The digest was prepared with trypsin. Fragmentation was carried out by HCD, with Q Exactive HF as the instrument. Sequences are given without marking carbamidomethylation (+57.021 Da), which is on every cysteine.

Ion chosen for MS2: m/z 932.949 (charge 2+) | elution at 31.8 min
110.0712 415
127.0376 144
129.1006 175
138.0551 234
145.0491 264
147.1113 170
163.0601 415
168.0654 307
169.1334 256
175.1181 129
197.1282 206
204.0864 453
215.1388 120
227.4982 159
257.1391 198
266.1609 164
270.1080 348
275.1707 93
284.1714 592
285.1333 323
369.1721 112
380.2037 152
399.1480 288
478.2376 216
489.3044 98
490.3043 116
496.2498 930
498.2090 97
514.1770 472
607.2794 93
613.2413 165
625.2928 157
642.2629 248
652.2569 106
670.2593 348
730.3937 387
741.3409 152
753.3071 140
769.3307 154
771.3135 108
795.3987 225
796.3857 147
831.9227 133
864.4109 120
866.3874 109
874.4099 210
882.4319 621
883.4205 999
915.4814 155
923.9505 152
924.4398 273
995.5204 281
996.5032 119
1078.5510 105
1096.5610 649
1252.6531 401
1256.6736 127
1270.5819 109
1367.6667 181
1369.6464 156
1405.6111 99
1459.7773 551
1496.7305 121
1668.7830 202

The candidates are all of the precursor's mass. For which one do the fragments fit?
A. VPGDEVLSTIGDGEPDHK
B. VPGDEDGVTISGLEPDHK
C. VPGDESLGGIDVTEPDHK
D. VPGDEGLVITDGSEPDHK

B; VPGDEDGVTISGLEPDHK. Count the b and y ions that match: 11 for A, 19 for B, 11 for C and 12 for D.

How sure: 0.99
Fragment matches: 883.42 = y17 2+, 496.25 = y4, 1096.56 = y10, 882.43 = y8, 284.17 = y2, 514.18 = int(PGDED), 110.07 = Imm-H, 1252.65 = y12, 270.11 = int(PGD), 670.26 = b7, 399.15 = int(PGDE), 995.52 = y9, 924.44 = precursor-NH3 2+, 169.13 = a2, 795.40 = y7, 478.24 = y4-H2O, 874.41 = y17-H2O 2+, 197.13 = b2, 1668.78 = y16, 1367.67 = y13, 129.10 = y1-H2O, 147.11 = y1, 613.24 = b6, 266.16 = y2-H2O, 625.29 = y5, 1369.65 = b14, 769.33 = b8, 923.95 = precursor-H2O 2+, 741.34 = a8, 1496.73 = y14, 864.41 = y8-H2O, 215.14 = int(TI), 369.17 = b4, 652.26 = b7-H2O, 1078.55 = y10-H2O, 607.28 = y5-H2O